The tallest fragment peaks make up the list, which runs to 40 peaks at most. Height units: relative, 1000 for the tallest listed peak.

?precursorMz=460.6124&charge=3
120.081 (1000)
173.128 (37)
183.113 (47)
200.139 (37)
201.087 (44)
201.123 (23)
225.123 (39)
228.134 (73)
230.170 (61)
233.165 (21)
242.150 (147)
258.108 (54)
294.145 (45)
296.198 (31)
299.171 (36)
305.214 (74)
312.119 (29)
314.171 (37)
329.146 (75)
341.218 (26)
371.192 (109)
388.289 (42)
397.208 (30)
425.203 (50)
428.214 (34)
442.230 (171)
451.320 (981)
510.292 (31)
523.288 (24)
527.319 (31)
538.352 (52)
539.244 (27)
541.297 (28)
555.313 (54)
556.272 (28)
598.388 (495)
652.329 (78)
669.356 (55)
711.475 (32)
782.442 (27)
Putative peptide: LQEALNLFK(tmtpro)
Probability correct: 99%
Chemical formula: C58[13C]7H107N13[15N]2O17
Calculated monoisotopic mass: 1378.8145 Da
Share of listed intensity explained: 87%
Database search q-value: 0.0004
Measured neutral mass: 1378.815 Da
Fragment ions:
120.081 → imm(F)
451.320 → y1
598.388 → y2
442.230 → b4
242.150 → b2
371.192 → b3
652.329 → b6-17
329.146 → internal-QEA
305.214 → cleaved tag
228.134 → internal-LN
669.356 → b6
258.108 → internal-QE
555.313 → b5
425.203 → b4-17
201.087 → internal-EA
225.123 → b2-17
200.139 → internal-LN-28
314.171 → internal-EAL
299.171 → internal-ALN
428.214 → internal-EALN
711.475 → y3
527.319 → a5
782.442 → b7
341.218 → internal-LNL

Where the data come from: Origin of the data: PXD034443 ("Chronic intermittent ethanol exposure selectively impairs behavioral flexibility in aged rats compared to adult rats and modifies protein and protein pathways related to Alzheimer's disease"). Organism of origin: Rattus norvegicus. Experimental condition: material: hippocampus; time: young adult (8 weeks old at start); tmt mix: ethanol gavage and water gavage rats; fraction: 8. Cleaved with trypsin. Analysis was carried out on Q Exactive HF.